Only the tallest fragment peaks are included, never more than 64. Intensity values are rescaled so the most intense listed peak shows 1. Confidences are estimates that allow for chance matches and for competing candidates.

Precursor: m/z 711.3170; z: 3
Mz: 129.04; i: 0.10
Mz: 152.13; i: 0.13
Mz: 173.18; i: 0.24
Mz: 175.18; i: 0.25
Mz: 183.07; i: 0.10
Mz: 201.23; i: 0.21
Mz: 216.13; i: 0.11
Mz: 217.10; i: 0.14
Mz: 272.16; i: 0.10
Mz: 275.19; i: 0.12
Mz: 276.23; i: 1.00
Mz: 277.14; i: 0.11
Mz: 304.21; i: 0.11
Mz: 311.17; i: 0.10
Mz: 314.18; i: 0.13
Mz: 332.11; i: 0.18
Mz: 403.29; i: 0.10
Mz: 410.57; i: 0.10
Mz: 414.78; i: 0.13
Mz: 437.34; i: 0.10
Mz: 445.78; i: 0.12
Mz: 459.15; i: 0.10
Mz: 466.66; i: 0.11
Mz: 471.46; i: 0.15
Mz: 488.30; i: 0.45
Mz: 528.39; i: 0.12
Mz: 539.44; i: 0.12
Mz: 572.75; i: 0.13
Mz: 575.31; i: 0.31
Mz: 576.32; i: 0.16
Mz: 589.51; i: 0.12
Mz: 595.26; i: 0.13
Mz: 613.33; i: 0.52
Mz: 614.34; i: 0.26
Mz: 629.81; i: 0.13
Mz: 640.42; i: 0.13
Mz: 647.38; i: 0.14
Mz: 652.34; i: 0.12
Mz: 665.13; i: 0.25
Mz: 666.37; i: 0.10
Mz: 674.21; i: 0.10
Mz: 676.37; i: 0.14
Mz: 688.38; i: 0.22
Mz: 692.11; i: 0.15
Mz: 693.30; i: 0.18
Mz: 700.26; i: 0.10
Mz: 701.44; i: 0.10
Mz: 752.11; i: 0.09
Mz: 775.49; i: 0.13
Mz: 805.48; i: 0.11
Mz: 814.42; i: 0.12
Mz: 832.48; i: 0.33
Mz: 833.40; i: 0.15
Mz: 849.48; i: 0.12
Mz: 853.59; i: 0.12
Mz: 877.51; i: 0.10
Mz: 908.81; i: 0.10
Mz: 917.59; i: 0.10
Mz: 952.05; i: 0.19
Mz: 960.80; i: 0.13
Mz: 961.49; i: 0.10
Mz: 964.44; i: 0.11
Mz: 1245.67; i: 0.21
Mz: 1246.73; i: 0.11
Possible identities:
- LSQSVHHGASS[+79.9663]EGSLSPDTR [0.50]
- LSQSVHHGAS[+79.9663]SEGSLSPDTR [0.45]
These differ only in where the modification sits.
Protein: Actin-binding protein WASF3 (Wasf3, Q8VHI6) | Protein positions: 220-239 | Protein's organism: Mus musculus
Fragment assignments for the first candidate:
* 175.18 = y(1)
* 276.23 = y(2)
* 488.30 = y(4)
* 575.31 = y(5)
* 688.38 = y(6)
* 775.49 = y(7)
* 832.48 = y(8)
* 961.49 = y(9)
* 201.23 = b(2)
* 652.34 = b(6)
* 1245.67 = y(13)-H3PO4
* 692.11 = y(14)-H3PO4++
* 853.59 = y(17)-H3PO4++
* 173.18 = a(2)
* 917.59 = b(9) or y(18)-H3PO4++
* 833.40 = y(8) 13C
* 1246.73 = y(13)-H3PO4 13C

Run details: Source organism: Mus musculus. MS used: Orbitrap Fusion Lumos. Low-resolution MS/MS; allow 0.5 m/z on fragment masses.